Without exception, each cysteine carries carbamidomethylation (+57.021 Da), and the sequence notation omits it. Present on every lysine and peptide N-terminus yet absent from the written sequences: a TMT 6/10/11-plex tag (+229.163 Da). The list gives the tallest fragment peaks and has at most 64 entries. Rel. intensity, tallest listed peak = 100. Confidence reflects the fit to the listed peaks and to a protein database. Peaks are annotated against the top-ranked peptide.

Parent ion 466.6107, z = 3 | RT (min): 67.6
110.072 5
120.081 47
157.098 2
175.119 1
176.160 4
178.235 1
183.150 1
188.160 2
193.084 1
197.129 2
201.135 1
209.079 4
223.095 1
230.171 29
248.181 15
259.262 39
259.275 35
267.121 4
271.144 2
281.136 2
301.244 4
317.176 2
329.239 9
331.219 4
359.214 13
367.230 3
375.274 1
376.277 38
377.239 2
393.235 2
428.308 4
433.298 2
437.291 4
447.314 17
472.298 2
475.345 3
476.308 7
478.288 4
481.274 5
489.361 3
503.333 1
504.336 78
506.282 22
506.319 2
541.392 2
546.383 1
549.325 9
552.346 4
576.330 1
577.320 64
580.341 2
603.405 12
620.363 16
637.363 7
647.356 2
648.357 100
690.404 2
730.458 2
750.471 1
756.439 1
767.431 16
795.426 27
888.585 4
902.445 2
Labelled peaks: F immonium at 120.08, int VG at 157.10, whole tag at 230.17, a1 at 331.22, b1 at 359.21, y5-NH3++ at 367.23, y1 at 376.28, y2 at 447.31, a2 at 478.29, y3 at 504.34, b2 at 506.28, a3 at 549.33, b3 at 577.32, y4 at 603.41, a4 at 620.36, b4 at 648.36, y5 at 750.47, a5 at 767.43, b5 at 795.43
Candidate: EFAAFVGAK
Confidence: 0.99
PTMs: only the fixed ones
Molecular formula: C61[13C]8H106N12[15N]2O16
Calculated monoisotopic mass: 1396.8120 Da
Precursor mass error: -1.3 ppm
Intensity explained: 71%
Bond coverage: 8 of 8
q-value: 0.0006
Source protein: Spore coat polysaccharide biosynthesis protein SpsC (spsC, P39623)
Position in protein: 45-53
Organism: Bacillus subtilis
Order not fixed by the main ion series: none

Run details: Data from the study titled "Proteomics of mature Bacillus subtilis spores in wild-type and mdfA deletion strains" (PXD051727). Sampled organism(s): Bacillus subtilis PY79. Sample conditions: strain: PY79; material: mature spores; extract: high pH reversed-phase peptide fraction; fraction: 6. Cleaved with trypsin. Instrument used: Orbitrap Fusion.